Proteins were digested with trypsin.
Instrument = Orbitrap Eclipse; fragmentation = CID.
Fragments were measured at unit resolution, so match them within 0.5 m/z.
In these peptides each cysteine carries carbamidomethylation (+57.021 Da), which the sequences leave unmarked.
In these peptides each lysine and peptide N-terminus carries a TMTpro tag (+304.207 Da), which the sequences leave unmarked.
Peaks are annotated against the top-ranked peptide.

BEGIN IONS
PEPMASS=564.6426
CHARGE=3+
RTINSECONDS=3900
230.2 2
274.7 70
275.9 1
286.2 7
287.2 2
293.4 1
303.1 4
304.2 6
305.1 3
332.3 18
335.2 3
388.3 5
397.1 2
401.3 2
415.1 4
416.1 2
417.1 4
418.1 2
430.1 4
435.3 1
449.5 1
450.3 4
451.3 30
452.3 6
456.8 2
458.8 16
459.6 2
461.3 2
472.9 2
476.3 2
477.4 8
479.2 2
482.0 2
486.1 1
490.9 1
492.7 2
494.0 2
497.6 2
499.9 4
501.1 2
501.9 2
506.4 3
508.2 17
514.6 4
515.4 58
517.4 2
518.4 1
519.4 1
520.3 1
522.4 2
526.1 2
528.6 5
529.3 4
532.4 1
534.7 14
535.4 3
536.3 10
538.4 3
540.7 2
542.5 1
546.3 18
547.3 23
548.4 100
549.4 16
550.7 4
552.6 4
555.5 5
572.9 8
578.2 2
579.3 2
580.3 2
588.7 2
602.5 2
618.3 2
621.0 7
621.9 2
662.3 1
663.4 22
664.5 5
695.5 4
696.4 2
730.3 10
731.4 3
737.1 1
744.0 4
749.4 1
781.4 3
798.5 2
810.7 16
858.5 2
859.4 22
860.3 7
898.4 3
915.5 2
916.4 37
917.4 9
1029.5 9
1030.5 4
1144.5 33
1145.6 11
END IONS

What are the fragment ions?
y1 +K = 451.3 | y2 +P = 548.4 | y2^2 = 274.7 | y3 +D = 663.4 | y3^2 = 332.3 | y8^2 = 621.0 | b3 +FDY = 730.3 | b4 +E = 859.4 | b4^2 = 430.1 | b5 +G = 916.4 | b5^2 = 458.8 | b6 +L = 1029.5 | b6^2 = 515.4 | b7 +D = 1144.5 | b7^2 = 572.9 | b5-18 = 898.4 | y2+i = 549.4 | y3+i = 664.5 | b3+i = 731.4 | b4+i = 860.3 | b5+i = 917.4 | b6+i = 1030.5 | b7+i = 1145.6

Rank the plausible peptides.
FDYEGLDPK
Probability: 0.99
Also possible: none close

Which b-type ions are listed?
b3, b4, b5, b6 and b7.

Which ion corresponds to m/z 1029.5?
m/z 1029.5 represents b6, namely the first 6 residues (FDYEGL), charge 1+.